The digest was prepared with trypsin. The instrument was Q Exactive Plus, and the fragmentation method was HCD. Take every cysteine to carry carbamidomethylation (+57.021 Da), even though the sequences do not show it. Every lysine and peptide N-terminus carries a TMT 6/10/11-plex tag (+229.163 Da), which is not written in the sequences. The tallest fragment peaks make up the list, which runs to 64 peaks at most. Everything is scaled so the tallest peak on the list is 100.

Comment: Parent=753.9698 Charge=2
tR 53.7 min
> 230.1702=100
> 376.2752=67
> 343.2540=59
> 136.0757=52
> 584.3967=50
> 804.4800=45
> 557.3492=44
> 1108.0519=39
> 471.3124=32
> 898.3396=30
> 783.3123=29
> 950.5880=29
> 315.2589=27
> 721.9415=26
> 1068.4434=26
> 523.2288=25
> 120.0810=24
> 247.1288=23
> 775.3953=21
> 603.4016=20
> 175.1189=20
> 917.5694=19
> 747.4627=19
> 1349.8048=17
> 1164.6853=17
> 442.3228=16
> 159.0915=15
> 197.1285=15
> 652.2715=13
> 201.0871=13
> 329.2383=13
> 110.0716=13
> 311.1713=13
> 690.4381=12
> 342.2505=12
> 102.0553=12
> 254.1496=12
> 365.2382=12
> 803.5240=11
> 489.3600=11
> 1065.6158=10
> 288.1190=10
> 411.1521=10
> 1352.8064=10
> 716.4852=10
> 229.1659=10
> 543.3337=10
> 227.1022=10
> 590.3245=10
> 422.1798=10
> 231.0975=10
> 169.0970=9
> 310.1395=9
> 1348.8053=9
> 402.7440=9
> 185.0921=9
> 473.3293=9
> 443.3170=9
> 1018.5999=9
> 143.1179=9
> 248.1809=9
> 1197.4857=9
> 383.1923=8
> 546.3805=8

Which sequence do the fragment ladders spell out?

Precursor: m/z 753.9698; charge: 2+; neutral mass: 1505.925 Da.

y ladder (C-terminus first), start = water + proton (19.018):
y1 376.2752: +357.2574 = K(+229.16)
y2 489.3600: +113.0848 = L/I
y3 546.3805: +57.0205 = G
y4 603.4016: +57.0211 = G
y5 716.4852: +113.0836 = L/I
y6 803.5240: +87.0388 = S
y7 950.5880: +147.0640 = F
y8 1065.6158: +115.0278 = D
y9 1164.6853: +99.0695 = V
Remaining mass between the last y ion and MH+: 342.25 = L/I with the terminal +229.16

b series | from N-terminus | start H+ (1.007):
b1 343.2540: +342.2467 = L/I with the terminal +229.16
b2 442.3228: +99.0688 = V
b3 557.3492: +115.0264 = D

IVDFSLGGLK, calculated mass 1505.922 Da, is the peptide that was matched. The mass differences alone cannot distinguish L from I.

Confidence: almost certain, 99%
Fragment matches:
y1: 376.2752
y2: 489.3600
y3: 546.3805
y4: 603.4016
y5: 716.4852
y6: 803.5240
y7: 950.5880
y8: 1065.6158
y9: 1164.6853
b1: 343.2540
b2: 442.3228
b3: 557.3492
a1: 315.2589
imm. F: 120.0810
cleaved tag: 230.1702